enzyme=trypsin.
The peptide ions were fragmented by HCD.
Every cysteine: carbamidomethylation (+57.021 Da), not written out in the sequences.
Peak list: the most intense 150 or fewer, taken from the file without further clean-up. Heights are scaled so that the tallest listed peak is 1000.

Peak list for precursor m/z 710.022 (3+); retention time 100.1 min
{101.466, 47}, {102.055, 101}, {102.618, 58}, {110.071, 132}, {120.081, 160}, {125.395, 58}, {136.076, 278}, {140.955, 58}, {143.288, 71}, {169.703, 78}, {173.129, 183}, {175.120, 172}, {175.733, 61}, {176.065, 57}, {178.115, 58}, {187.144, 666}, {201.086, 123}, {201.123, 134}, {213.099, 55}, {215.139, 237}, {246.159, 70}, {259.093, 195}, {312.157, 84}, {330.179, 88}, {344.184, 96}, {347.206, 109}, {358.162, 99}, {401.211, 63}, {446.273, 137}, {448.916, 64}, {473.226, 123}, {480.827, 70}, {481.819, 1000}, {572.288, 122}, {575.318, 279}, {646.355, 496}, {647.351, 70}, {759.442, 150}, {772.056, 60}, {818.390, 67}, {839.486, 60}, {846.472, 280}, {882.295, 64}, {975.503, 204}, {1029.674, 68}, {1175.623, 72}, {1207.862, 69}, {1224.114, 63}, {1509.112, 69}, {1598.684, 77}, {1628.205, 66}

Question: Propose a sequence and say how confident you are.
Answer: TIEEVYMSSIESLAEVTAR
Certainty: 0.99

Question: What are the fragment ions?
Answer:
187.144 → a2
646.355 → y6
846.472 → y8
575.318 → y5
136.076 → imm Y
215.139 → b2
975.503 → y9
259.093 → int. EE
173.129 → int. SI-28
175.120 → y1
759.442 → y7
446.273 → y4
201.123 → int. SI
473.226 → b4
201.086 → int. AE
572.288 → b5
347.206 → y3
102.055 → imm E
358.162 → int. EEV
344.184 → b3
330.179 → y3-17
1175.623 → y11
246.159 → y2

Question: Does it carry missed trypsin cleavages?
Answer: There are none.

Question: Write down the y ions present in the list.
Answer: y1, y2, y3, y4, y5, y6, y7, y8, y9 and y11.

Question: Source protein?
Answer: Protein NOXP20 (FAM114A1, Q8IWE2), residues 439 to 457.

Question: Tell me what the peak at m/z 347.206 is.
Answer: Peak m/z 347.206 -> y3: the last 3 residues (TAR), charge 1+.